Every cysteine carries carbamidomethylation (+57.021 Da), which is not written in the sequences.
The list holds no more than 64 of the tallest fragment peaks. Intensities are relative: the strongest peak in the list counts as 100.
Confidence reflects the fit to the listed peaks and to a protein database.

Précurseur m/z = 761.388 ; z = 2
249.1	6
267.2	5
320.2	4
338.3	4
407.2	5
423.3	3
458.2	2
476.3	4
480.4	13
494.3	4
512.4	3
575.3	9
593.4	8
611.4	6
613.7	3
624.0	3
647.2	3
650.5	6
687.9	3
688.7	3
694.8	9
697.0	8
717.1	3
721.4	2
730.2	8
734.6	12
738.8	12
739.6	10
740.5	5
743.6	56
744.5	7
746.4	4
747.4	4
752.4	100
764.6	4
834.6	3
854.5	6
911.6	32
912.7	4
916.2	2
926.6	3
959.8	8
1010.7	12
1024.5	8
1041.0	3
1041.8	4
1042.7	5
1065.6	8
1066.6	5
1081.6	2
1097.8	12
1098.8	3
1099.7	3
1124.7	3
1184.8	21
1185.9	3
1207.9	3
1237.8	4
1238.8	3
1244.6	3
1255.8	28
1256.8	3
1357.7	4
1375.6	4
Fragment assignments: b2-H2O at 249.1; b2 at 267.2; b3-H2O at 320.2; b3 at 338.3; b4-H2O at 407.2; y3 at 423.3; y4 at 480.4; b5-H2O at 494.3; b5 at 512.4; b6 at 611.4; y6 at 650.5; y13^2 at 697.0; precursor-H2O^2 at 752.4; y7 at 764.6; b8-H2O at 854.5; y8 at 911.6; y8+i at 912.7; y9 at 1010.7; b10-H2O at 1024.5; b10 at 1042.7; b11-H2O at 1081.6; y10 at 1097.8; y10+i at 1098.8; y11 at 1184.8; y11+i at 1185.9; y12-H2O at 1237.8; b12-H2O at 1244.6; y12 at 1255.8; y12+i at 1256.8; b13-H2O at 1357.7
Candidate: EHASSVFNGIGYIK (99%)
Modified residues: none
Elemental formula: C69H104N18O21
Theoretical neutral mass: 1520.7623 Da
Bonds covered: 10 of 13
Protein's organism: Staphylococcus aureus
Neutral mass: 1520.761 Da

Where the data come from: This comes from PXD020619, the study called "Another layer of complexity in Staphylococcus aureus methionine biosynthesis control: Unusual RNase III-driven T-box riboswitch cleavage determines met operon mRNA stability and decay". The specimen is from Staphylococcus aureus subsp. aureus str. Newman. The proteins had been digested by trypsin. Fragment ions were generated by CID. Fragment tolerance: 0.5 m/z.